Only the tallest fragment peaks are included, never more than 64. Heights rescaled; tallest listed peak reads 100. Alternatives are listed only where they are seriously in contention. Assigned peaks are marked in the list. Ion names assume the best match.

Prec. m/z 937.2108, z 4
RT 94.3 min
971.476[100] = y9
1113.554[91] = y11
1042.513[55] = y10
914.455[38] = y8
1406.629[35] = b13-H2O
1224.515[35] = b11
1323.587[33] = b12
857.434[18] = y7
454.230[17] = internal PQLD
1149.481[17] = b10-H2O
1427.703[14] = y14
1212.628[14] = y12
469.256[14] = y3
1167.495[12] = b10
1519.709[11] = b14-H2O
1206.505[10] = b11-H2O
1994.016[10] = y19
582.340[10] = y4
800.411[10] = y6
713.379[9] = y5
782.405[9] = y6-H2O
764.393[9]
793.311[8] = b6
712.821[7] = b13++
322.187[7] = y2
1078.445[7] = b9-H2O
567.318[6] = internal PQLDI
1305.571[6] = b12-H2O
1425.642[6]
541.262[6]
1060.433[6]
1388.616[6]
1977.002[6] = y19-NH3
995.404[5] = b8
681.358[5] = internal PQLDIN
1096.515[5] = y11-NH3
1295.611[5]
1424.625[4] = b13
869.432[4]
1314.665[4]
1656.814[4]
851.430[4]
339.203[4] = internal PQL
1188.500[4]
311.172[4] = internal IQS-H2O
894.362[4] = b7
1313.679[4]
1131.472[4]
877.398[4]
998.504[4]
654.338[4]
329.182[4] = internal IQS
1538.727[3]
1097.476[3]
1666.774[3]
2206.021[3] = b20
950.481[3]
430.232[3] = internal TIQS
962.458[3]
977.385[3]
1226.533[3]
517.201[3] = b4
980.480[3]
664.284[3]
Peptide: YDHTFETTTAGVTIQSPQLDINTVAAGGGSMLFFR
P(correct): 99%
Mods: none
Formula: C166H253N43O54S
Theoretical neutral mass: 3744.8094 Da
Precursor error: +1.3 ppm
Share of listed intensity explained: 86%
Cleavages seen: 22 of 34
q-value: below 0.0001
From protein: 5-oxoprolinase (SMACR_03136, A0A8S8ZXX1)
Protein positions: 360-394
Measured neutral mass: 3744.814 Da
Order not fixed by the main ion series: Y1-T4, F5-E6, T9-A10, I14-S16, P17-D20, N22-T23, F34-R35

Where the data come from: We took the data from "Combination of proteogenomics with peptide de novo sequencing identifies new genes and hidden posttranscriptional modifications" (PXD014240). Taxon: Sordaria macrospora. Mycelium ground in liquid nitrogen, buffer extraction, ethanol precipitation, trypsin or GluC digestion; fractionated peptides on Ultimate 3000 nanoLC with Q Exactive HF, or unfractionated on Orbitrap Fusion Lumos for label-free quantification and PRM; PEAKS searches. Sample conditions: strain: R19027 (wild type); genotype: wild type; genome: PRJNA391581; material: mycelium; time: 7 days; medium: BMM liquid medium; method: trypsin digestion, pH 8. Proteolytic enzyme: trypsin.